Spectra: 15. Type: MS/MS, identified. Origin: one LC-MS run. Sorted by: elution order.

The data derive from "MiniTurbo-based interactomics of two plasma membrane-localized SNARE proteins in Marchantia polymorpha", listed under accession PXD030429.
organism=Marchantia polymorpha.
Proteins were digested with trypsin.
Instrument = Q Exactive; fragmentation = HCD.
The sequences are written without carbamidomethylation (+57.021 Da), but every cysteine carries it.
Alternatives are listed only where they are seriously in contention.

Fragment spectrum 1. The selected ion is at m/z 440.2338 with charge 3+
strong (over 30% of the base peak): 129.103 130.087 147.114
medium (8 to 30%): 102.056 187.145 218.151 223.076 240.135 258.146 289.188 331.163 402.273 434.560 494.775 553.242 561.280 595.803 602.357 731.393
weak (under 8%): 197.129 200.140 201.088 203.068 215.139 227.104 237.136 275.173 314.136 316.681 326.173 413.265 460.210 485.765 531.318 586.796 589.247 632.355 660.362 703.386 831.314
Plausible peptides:
* KSDEKEAELAAK | 0.99
Mods: none
Elemental formula: C55H95N15O22
Matched intensity: 77%
Bonds covered: 10 of 11
Marked peaks:
102.056	imm(E)
129.103	y1-18
130.087	y1-17
147.114	y1
200.140	y2-18
201.088	int. EA
203.068	int. SD
218.151	y2
240.135	int. EK-18
258.146	int. EK
289.188	y3
314.136	b3-17
331.163	b3
402.273	y4
434.560	precursor-17^3+
460.210	b4
485.765	y9-18^2+
494.775	y9^2+
531.318	y5
586.796	b11^2+
595.803	y11^2+
602.357	y6
731.393	y7

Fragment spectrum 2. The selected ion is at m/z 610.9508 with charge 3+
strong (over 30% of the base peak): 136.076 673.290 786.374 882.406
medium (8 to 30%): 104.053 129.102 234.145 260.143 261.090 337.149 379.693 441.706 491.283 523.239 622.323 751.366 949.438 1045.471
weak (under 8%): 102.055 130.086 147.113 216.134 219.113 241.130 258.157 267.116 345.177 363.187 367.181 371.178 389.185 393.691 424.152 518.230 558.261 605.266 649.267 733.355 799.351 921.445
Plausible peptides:
* TREGNDLYMEMKESK | 0.99
Mods: none
Elemental formula: C75H123N21O28S2
Matched intensity: 94%
Bonds covered: 11 of 14
Species: Marchantia polymorpha
Marked peaks:
102.055	imm(E)
104.053	imm(M)
129.102	y1-18
130.086	y1-17
136.076	imm(Y)
147.113	y1
216.134	y2-18
234.145	y2
241.130	b2-17
258.157	b2
260.143	int. MK
261.090	int. ME
337.149	b6^2+
345.177	y3-18
363.187	y3
367.181	y6-18^2+
389.185	int. EMK
393.691	b7^2+
424.152	int. YME
441.706	y7^2+
491.283	y4
518.230	int. EMKE
523.239	y8^2+
558.261	b5
605.266	b10^2+
622.323	y5
673.290	b6
733.355	y6-18
751.366	y6
786.374	b7
799.351	b13^2+
882.406	y7
921.445	a8
949.438	b8
1045.471	y8

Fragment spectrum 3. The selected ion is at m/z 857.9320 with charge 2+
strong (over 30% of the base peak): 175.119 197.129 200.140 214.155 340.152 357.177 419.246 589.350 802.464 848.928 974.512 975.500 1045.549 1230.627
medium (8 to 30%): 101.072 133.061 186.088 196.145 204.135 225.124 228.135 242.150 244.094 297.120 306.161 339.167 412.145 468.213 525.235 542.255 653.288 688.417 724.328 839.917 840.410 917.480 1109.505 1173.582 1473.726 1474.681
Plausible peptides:
* QLDQGQAGDNVGLLMR | 0.99
Mods: none
Elemental formula: C70H119N23O25S
Matched intensity: 77%
Bonds covered: 13 of 15
Marked peaks:
101.072	a1
175.119	y1
186.088	int. QG
214.155	a2
225.124	b2-17
242.150	b2
244.094	int. DQ
306.161	y2
339.167	b3-18
340.152	b3-17
357.177	b3
419.246	y3
468.213	b4-17
525.235	b5-17
542.255	b5
589.350	y5
653.288	b6-17
688.417	y6
724.328	b7-17
802.464	y7
848.928	precursor-18^2+
917.480	y8
974.512	y9
1045.549	y10
1109.505	b11-17
1230.627	y12
1473.726	y14

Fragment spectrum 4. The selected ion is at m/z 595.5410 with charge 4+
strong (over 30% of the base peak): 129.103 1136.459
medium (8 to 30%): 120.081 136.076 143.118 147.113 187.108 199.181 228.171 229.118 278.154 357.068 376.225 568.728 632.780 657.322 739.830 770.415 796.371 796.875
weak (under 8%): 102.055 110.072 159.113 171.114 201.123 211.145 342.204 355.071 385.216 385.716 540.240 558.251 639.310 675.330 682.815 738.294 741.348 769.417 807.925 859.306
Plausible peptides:
* ESGKSSVLLDVKPWDDETDMK | 0.90
Mods: none
Elemental formula: C102H163N25O38S
Matched intensity: 60%
Bonds covered: 8 of 20
Species: Marchantia polymorpha
Marked peaks:
102.055	a1
129.103	y1-18
147.113	y1
278.154	y2
342.204	int. LLD
558.251	b6-18
568.728	y9^2+
632.780	y10^2+
657.322	b7-18
675.330	b7
738.294	y6
739.830	y12^2+
796.371	y13^2+
796.875	y13^2+ isotope
1136.459	y9

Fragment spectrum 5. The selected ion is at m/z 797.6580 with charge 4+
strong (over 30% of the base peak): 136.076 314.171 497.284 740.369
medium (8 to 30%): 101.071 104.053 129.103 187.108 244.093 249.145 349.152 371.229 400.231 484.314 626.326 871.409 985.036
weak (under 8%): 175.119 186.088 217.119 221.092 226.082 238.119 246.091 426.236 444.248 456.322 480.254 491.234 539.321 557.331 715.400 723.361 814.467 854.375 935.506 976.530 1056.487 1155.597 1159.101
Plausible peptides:
* ESKVINEQNISESKVALVYGQMNEPPGAR | 0.90
Mods: none
Elemental formula: C136H223N39O47S
Matched intensity: 68%
Bonds covered: 12 of 28
Species: Marchantia polymorpha
Marked peaks:
101.071	imm(Q)
104.053	imm(M)
136.076	imm(Y)
175.119	y1
186.088	int. GQ
221.092	int. YG
226.082	int. NE-18
244.093	int. NE
246.091	int. MN
249.145	y5^2+
349.152	int. YGQ
400.231	y4
426.236	b4-18
444.248	b4
480.254	y5-17
491.234	y9-18^2+
497.284	y5
539.321	b5-18
557.331	b5
626.326	y6
740.369	y7
854.375	y8-17
871.409	y8
935.506	b17^2+
976.530	b18-17^2+
985.036	b18^2+
1056.487	y10
1155.597	b10
1159.101	b21^2+

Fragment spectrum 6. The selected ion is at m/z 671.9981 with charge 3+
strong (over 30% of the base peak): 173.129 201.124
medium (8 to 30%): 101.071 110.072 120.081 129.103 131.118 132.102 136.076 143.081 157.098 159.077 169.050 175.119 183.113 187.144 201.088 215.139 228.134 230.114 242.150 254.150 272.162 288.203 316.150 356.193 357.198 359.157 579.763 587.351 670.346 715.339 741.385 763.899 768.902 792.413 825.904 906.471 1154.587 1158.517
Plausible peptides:
* ISAAEISAICQEAGMHAVR | 0.90
Mods: only the fixed ones
Elemental formula: C83H140N26O28S2
Matched intensity: 52%
Bonds covered: 7 of 18
Species: Marchantia polymorpha
Marked peaks:
101.071	imm(Q)
110.072	imm(H)
143.081	int. AA
159.077	int. SA
173.129	a2
175.119	y1
183.113	b2-18
201.088	int. AE
201.124	b2
230.114	int. SAA
254.150	b3-18
272.162	b3
359.157	int. SAAE
579.763	y10^2+
670.346	y6
715.339	y13^2+
741.385	y7
1158.517	y10

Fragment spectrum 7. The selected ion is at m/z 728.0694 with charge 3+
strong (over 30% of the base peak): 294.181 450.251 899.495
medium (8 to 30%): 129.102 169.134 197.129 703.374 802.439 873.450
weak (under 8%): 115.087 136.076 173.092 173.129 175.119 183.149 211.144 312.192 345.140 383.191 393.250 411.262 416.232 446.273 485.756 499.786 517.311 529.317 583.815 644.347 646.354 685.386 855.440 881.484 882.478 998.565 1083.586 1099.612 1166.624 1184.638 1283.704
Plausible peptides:
* GMKVIDTGAPLTVPVGEATLGR | 0.99
Mods: none
Elemental formula: C95H164N26O30S
Matched intensity: 93%
Bonds covered: 14 of 21
Species: Marchantia polymorpha
Marked peaks:
169.134	int. VP-28
173.092	int. AT
175.119	y1
183.149	int. PL-28
197.129	int. VP
211.144	int. PL
294.181	int. PLT-18
312.192	int. PLT
345.140	int. DTGA
383.191	int. PVGE
411.262	int. PLTV
416.232	b4
446.273	y4
450.251	y9^2+
485.756	b10^2+
499.786	y10^2+
517.311	y5
529.317	b5
583.815	b12-18^2+
644.347	b6
646.354	y6
703.374	y7
802.439	y8
855.440	b9-18
873.450	b9
881.484	y9-18
899.495	y9
998.565	y10
1083.586	b11
1099.612	y11
1166.624	b12-18
1184.638	b12
1283.704	b13

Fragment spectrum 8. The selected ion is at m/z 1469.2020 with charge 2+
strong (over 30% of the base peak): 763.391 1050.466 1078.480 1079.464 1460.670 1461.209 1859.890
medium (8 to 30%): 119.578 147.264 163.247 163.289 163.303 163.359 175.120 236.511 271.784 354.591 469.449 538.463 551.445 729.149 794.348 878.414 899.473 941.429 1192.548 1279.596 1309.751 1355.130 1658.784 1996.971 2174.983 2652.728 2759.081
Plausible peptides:
* TGAYCQLFHPEQLISGKEDAANNFAR | 0.90
Mods: only the fixed ones
Elemental formula: C128H193N37O41S
Matched intensity: 52%
Bonds covered: 8 of 25
Species: Marchantia polymorpha
Marked peaks:
175.120	y1
763.391	y7
794.348	b7
878.414	y8
941.429	b8
1078.480	b9
1192.548	y11
1279.596	y12
1460.670	precursor-17^2+
1658.784	b14
1859.890	y17
1996.971	y18
2174.983	b19

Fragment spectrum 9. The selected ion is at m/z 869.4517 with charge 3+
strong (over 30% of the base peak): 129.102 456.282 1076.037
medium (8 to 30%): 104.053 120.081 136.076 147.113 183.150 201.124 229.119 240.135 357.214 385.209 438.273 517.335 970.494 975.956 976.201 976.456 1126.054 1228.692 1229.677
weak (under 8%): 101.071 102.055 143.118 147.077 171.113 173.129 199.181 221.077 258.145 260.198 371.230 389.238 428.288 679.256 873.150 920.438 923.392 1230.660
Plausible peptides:
* VEKVPDSTYDMIGGLDQQIKEIK | 0.90
Mods: none
Elemental formula: C114H188N28O39S
Matched intensity: 74%
Bonds covered: 8 of 22
Marked peaks:
101.071	imm(Q)
102.055	imm(E)
104.053	imm(M)
129.102	y1-18
136.076	imm(Y)
143.118	int. IG-28
147.113	y1
171.113	int. IG
201.124	a2
229.119	b2
240.135	int. EK-18
258.145	int. EK
260.198	y2
357.214	b3
371.230	y3-18
389.238	y3
428.288	a4
438.273	b4-18
456.282	b4
517.335	y4
679.256	int. PDSTYD
1076.037	y19^2+
1228.692	y11

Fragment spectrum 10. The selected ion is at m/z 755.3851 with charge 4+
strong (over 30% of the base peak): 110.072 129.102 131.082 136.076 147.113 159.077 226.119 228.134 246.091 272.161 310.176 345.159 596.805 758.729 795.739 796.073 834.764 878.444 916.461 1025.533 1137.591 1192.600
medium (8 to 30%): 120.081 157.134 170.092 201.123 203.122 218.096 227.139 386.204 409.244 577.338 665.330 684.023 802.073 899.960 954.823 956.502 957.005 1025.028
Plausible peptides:
* SAINMVEPQHLDQLLHPQFENPAVYK | 0.99
Mods: none
Elemental formula: C136H208N36O40S
Matched intensity: 84%
Bonds covered: 14 of 25
Marked peaks:
110.072	imm(H)
120.081	imm(F)
129.102	y1-18
131.082	a2
136.076	imm(Y)
147.113	y1
159.077	b2
218.096	int. NM-28
226.119	int. PQ
228.134	int. IN
246.091	int. NM
272.161	b3
310.176	y2
345.159	int. NMV
386.204	b4
409.244	y3
577.338	y5
596.805	y10^2+
665.330	y11^2+
758.729	y19^3+
834.764	y21^3+
878.444	y22^3+
899.960	y15^2+
916.461	y23^3+
956.502	y16^2+
957.005	y16^2+ isotope
1025.028	y17^2+
1025.533	y17^2+ isotope
1137.591	y19^2+
1192.600	y10

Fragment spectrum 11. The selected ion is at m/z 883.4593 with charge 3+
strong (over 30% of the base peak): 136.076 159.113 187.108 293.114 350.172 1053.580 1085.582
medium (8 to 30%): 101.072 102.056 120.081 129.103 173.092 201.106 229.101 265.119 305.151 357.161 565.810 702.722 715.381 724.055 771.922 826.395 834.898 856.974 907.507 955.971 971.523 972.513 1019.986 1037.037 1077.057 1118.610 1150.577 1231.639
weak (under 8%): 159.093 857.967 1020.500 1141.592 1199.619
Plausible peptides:
* SVYEPMQTGLIAIDSM(ox)IPIGRGQR | 0.90
Mods: oxidation on M16
Elemental formula: C114H190N32O36S2
Matched intensity: 74%
Bonds covered: 10 of 23
Species: Marchantia polymorpha
Marked peaks:
101.072	imm(Q)
102.056	imm(E)
136.076	imm(Y)
159.113	a2
187.108	b2
201.106	int. PM-28
229.101	int. PM
265.119	int. YE-28
293.114	int. YE
350.172	b3
357.161	int. PMQ
565.810	y10^2+
715.381	y13^2+
771.922	y14^2+
856.974	y16^2+
907.507	y17^2+
971.523	y18^2+
1037.037	y19^2+
1053.580	y20-64^2+
1077.057	y20-17^2+
1085.582	y20^2+
1141.592	y21-17^2+
1231.639	y22^2+

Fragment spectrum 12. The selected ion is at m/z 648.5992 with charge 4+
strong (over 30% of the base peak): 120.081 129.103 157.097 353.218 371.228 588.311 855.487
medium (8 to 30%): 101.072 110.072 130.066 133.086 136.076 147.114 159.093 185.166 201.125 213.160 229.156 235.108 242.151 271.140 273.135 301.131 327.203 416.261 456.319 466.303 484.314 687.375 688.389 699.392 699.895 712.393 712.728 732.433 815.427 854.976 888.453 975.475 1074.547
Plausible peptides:
* GVNWAAFHPTLPLIVSGADDRQVK | 0.90
Mods: none
Elemental formula: C118H183N33O33
Matched intensity: 45%
Bonds covered: 9 of 23
Marked peaks:
101.072	imm(Q)
110.072	imm(H)
120.081	imm(F)
129.103	a2
147.114	y1
157.097	b2
159.093	imm(W)
229.156	y2-17
271.140	b3
699.392	y13^2+
699.895	y13^2+ isotope
712.393	y20^3+
712.728	y20^3+ isotope
854.976	y16^2+
888.453	y8
975.475	y9
1074.547	y10

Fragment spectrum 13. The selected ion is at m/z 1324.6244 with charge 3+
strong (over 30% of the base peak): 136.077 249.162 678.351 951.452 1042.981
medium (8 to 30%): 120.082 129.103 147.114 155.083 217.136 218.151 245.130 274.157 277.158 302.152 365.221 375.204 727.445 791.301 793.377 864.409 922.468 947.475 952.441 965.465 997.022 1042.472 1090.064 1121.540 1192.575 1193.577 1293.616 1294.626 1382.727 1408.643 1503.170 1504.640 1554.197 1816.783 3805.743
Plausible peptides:
* YLGPFSARTPSYLKGEFAGDYGWDTAGLSADPESFAK | 0.90
Mods: none
Elemental formula: C183H259N43O57
Matched intensity: 65%
Bonds covered: 12 of 36
Marked peaks:
120.082	imm(F)
129.103	y1-18
136.077	imm(Y)
147.114	y1
155.083	int. GP
217.136	int. PF-28
218.151	y2
245.130	int. PF
249.162	a2
277.158	b2
302.152	int. GPF
365.221	y3
678.351	y6
793.377	y7
864.409	y8
951.452	y9
1121.540	y11
1192.575	y12
1193.577	y12 isotope
1293.616	y13
1294.626	y13 isotope
1408.643	y14

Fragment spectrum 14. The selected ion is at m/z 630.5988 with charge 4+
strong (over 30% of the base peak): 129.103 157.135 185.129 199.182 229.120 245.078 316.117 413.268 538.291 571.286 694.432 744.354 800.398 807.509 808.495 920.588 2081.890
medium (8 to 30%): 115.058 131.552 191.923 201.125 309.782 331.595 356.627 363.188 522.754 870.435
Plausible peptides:
* AILKNPGILLLDEATSALDAHSEK | 0.90
Mods: none
Elemental formula: C111H187N29O37
Matched intensity: 59%
Bonds covered: 7 of 23
Marked peaks:
129.103	y1-18
157.135	a2
185.129	b2
201.125	int. LD-28
229.120	int. LD
245.078	int. DE
316.117	int. DEA
363.188	y3
571.286	y5
694.432	b7
800.398	y15^2+
807.509	b8
870.435	y8
920.588	b9

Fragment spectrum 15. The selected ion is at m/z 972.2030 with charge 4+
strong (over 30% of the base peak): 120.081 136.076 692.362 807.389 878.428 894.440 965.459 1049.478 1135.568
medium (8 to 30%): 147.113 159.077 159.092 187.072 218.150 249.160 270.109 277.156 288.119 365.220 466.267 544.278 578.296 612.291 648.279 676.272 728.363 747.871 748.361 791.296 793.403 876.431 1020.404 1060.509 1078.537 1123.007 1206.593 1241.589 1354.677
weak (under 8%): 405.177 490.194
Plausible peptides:
* YLGPFSGATPSYLTGEFPGDYGWDTAGLSADPETFAK | 0.99
Mods: none
Elemental formula: C180H249N39O58
Matched intensity: 84%
Bonds covered: 17 of 36
Marked peaks:
120.081	imm(F)
136.076	imm(Y)
147.113	y1
159.077	int. TG
159.092	imm(W)
187.072	int. GE
218.150	y2
249.160	a2
270.109	int. PGD
277.156	b2
288.119	int. TGE
365.220	y3
466.267	y4
490.194	int. PGDYG
578.296	b5
676.272	int. PGDYGW
692.362	y6
807.389	y7
876.431	b9-18
878.428	y8
894.440	b9
965.459	y9
1049.478	y20^2+
1060.509	b11-18
1123.007	y21^2+
1135.568	y11
1206.593	y12
1241.589	b12
1354.677	b13